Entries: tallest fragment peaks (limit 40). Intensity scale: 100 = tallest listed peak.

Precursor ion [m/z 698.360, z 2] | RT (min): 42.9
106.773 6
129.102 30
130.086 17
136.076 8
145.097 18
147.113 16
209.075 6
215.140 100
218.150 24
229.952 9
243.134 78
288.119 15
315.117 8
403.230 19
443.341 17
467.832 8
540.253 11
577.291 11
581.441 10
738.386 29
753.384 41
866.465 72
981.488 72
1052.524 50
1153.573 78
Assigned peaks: nothing assigned
First choice: no peptide assigned

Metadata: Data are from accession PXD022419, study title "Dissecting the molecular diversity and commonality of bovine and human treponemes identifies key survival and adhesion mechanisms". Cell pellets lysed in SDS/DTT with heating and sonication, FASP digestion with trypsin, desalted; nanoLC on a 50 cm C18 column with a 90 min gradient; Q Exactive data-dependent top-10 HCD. Sample conditions: material: cell pellet. Proteolysis: trypsin. Spectra were acquired on Q Exactive.